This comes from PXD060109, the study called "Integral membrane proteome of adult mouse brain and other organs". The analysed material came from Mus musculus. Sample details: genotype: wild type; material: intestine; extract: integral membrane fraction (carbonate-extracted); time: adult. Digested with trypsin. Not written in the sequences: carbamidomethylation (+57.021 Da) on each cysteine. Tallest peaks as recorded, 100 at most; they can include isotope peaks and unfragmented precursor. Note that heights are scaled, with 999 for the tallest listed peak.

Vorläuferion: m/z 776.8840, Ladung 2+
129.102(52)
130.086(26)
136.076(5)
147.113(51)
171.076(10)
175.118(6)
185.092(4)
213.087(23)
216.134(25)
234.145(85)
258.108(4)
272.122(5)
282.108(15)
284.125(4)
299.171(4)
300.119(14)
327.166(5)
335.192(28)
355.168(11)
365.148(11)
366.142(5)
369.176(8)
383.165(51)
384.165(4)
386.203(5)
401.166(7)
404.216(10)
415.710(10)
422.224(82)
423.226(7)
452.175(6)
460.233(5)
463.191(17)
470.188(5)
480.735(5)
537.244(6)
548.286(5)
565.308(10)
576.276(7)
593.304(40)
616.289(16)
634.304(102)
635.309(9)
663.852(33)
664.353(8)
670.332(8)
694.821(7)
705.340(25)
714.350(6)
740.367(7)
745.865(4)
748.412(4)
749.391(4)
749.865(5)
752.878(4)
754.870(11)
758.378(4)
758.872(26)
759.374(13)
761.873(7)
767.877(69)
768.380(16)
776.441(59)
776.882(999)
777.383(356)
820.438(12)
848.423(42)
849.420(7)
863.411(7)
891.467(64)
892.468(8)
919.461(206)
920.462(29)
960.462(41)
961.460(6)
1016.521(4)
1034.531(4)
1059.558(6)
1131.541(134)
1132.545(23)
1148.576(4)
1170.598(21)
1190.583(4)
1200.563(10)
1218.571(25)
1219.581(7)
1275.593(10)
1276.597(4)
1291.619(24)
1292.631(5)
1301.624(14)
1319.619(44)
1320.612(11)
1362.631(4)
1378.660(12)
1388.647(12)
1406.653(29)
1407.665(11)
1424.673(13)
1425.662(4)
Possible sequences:
  [Gln->pyro-Glu]-QDRPLPSAAPDSTSK - firm
Modifications: cyclisation to pyroglutamate on the N-terminus | Chemical formula: C65H105N19O25 | Precursor error: +0.4 ppm | Explained intensity: 90% | Bonds covered: 11 of 14 | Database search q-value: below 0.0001 | From protein: Sterol O-acyltransferase 2 (Soat2, O88908) | Protein positions: 77-91 | Observed mass: 1551.753 Da
Explained peaks:
776.882 p²⁺
777.383 p²⁺ M+1
919.461 b9
1131.541 b11
634.304 y6
234.145 y2
422.224 y4
767.877 p-H2O²⁺
891.467 a9
129.102 y1-H2O
147.113 y1
383.165 b3
1319.619 b13
848.423 b8
960.462 y10
593.304 b5
663.852 y13²⁺
920.462 b9 M+1
1406.653 b14
335.192 y3
130.086 y1-NH3
705.340 y7
216.134 y2-H2O
1218.571 b12
1291.619 a13
1132.545 b11 M+1
213.087 internal PD
1170.598 y12
463.191 b4-NH3
768.380 p-H2O²⁺ M+1
616.289 y6-H2O
282.108 internal PDS-H2O
300.119 internal PDS
1388.647 b14-H2O
1378.660 a14
1320.612 b13 M+1
355.168 a3
1407.665 b14 M+1
404.216 y4-H2O
565.308 a5
1200.563 b12-H2O
415.710 b8-H2O²⁺
635.309 y6 M+1
892.468 a9 M+1
664.353 y13²⁺ M+1
401.166 internal PDST
849.420 b8 M+1
863.411 y9
423.226 y4 M+1
576.276 b5-NH3
1219.581 b12 M+1
694.821 b14-H2O²⁺
961.460 y10 M+1
327.166 internal PSAA
1292.631 a13 M+1
460.233 b9²⁺
480.735 y10²⁺
366.142 b3-NH3
384.165 b3 M+1
1016.521 b10
1190.583 a12
284.125 internal APD
185.092 internal PS